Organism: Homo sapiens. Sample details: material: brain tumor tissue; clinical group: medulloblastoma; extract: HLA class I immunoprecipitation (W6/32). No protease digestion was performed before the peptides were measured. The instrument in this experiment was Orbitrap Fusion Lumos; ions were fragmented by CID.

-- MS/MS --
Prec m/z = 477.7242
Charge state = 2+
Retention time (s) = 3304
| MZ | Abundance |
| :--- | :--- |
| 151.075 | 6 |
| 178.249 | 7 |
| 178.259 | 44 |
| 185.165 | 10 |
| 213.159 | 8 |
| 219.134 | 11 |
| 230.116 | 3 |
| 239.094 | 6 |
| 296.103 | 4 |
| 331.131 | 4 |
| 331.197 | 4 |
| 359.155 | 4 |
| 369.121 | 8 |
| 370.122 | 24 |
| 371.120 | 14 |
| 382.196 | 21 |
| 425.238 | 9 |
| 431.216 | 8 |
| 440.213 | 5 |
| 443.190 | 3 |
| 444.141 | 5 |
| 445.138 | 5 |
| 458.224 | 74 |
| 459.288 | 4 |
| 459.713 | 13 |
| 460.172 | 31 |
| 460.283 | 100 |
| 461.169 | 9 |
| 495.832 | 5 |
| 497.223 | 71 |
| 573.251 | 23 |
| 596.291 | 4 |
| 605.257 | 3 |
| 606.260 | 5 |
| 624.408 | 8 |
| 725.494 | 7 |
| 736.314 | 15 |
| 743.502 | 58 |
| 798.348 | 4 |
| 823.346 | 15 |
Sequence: GVSDVDYSL
Probability: 99%
Modifications: none
Elemental formula: C41H63N9O17
Backbone bonds with an ion: 6 of 8
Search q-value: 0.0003
Protein's organism: Homo sapiens
Neutral mass: 953.434 Da
Residues the ladder does not order: G1-V2, S3-D4
Fragment annotation: 219.134: y2 | 382.196: y3 | 497.223: y4 | 596.291: y5 | 798.348: y7 | 359.155: b4 | 458.224: b5 | 573.251: b6 | 736.314: b7 | 823.346: b8 | 440.213: b5-18